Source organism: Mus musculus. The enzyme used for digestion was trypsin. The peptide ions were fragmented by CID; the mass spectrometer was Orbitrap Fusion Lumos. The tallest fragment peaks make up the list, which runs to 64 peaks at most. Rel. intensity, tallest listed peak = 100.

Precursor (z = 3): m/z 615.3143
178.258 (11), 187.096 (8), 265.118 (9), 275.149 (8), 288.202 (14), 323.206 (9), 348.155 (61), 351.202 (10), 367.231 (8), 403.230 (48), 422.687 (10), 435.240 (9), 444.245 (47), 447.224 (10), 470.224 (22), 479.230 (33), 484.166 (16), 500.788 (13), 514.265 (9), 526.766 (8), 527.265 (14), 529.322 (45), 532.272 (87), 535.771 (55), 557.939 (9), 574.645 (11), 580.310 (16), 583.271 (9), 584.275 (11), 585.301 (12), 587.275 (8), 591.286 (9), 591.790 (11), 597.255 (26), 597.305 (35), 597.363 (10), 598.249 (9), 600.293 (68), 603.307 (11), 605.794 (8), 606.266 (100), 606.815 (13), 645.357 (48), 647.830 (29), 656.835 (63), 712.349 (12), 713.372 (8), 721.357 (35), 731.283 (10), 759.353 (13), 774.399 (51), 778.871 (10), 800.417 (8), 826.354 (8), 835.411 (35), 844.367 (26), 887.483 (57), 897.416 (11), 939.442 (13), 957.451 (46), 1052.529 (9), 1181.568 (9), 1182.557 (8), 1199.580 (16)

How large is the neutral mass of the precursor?
A neutral mass of 1842.921 Da follows from (m/z − 1.00728) × 3.

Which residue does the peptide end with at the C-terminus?
Arginine, symbol R.

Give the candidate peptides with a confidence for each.
EESEQQLILELEDLR
Reliability: 0.99
Alternatives: none

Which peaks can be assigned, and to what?
y2 = 288.202, y3 = 403.230, y7-H2O++ = 435.240, y7++ = 444.245, y8++ = 500.788, y4-H2O = 514.265, y4 = 532.272, y5 = 645.357, b6 = 731.283, y6 = 774.399, b7-H2O = 826.354, b7 = 844.367, y7 = 887.483, b8-H2O = 939.442, b8 = 957.451, b9-H2O = 1052.529, b10-H2O = 1181.568, b10-NH3 = 1182.557, b10 = 1199.580